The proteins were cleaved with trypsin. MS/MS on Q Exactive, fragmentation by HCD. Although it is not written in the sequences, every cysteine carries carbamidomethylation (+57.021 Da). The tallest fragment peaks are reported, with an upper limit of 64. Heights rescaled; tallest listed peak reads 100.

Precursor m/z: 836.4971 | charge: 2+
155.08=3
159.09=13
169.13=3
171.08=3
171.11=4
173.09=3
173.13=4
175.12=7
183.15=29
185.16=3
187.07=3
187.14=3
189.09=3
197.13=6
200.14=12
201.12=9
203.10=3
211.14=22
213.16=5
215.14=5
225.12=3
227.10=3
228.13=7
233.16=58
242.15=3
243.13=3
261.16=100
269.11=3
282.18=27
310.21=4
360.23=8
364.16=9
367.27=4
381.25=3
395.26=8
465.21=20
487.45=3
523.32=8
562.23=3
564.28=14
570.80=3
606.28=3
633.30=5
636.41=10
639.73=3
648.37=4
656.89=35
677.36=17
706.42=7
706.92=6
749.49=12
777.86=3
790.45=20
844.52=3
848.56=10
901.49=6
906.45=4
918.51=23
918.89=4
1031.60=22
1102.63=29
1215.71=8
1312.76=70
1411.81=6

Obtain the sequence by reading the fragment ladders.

The precursor at m/z 836.4971 with charge 2+ has a neutral mass of 1670.980 Da.

y ions in order from the C-terminus, measured from water plus a proton (19.018):
y(n) 364.16: +345.14 = an open gap
y(n) 465.21: +101.05 = T
y(n) 564.28: +99.07 = V
y(n) 677.36: +113.08 = L/I
y(n) 790.45: +113.09 = L/I
y(n) 918.51: +128.06 = Q
y(n) 1031.60: +113.09 = L/I
y(n) 1102.63: +71.03 = A
y(n) 1215.71: +113.08 = L/I
y(n) 1312.76: +97.05 = P
y(n) 1411.81: +99.05 = V
Gap from the last y ion to MH+: 260.18 = an open gap

b series, reading in from the N-terminus, initial value a proton (1.007):
b2 261.16: +260.15 = possibly F + L/I (order not shown)
b3 360.23: +99.07 = V

Together the steps give <260.15>VPLALQLLVT<345.14>, with each open stretch written as its mass. L stands for leucine or isoleucine, which have the same mass.

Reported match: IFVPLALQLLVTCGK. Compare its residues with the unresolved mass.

Gap 260.15 -> IF (260.152)
Gap 345.14 -> C(cam)GK (345.147)
Peptide mass: 1670.979 Da (calculated).

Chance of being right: 99%
Annotation: 169.13 (int(VP-CO)); 173.13 (int(VT-CO)); 183.15 (int(PL-CO)); 185.16 (int(LV-CO)); 197.13 (int(VP)); 201.12 (int(VT)); 211.14 (int(PL)); 213.16 (int(LV)); 233.16 (a2); 242.15 (int(LQ)); 261.16 (b2); 282.18 (int(PLA)); 310.21 (int(VPL)); 360.23 (b3); 364.16 (y3); 381.25 (int(VPLA)); 395.26 (int(PLAL)); 465.21 (y4); 523.32 (int(PLALQ)); 564.28 (y5); 636.41 (int(PLALQL)); 648.37 (y12-NH3++); 656.89 (y12++); 677.36 (y6); 706.42 (y13++); 790.45 (y7); 901.49 (y8-NH3); 918.51 (y8); 1031.60 (y9); 1102.63 (y10); 1215.71 (y11); 1312.76 (y12); 1411.81 (y13)